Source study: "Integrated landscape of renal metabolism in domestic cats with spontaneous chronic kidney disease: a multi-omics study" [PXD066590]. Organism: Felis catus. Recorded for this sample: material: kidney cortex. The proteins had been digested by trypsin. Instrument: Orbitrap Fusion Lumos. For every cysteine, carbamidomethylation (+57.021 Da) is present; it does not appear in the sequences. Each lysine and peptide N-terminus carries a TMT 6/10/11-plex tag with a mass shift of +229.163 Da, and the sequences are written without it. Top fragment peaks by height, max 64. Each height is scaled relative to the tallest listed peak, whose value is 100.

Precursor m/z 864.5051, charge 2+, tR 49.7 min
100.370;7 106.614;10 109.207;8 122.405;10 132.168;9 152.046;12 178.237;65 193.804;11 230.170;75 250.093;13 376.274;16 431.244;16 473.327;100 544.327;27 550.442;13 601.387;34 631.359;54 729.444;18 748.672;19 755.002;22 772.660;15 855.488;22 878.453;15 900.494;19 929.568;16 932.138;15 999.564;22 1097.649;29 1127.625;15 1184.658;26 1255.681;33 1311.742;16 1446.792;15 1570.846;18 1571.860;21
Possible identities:
* SGGLSPATVQGAPK	0.99
Modified residues: only the fixed ones
Molecular formula: C70[13C]8H132N18[15N]2O23
Monoisotopic mass: 1726.9983 Da
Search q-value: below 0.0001
Species: Felis catus
Interpreted peaks: {"376.274": "y1", "473.327": "y2", "601.387": "y4", "729.444": "y5", "929.568": "y7", "1097.649": "y9", "431.244": "b3", "544.327": "b4", "631.359": "b5", "900.494": "b8", "999.564": "b9", "1127.625": "b10", "1255.681": "b12", "230.170": "intact tag"}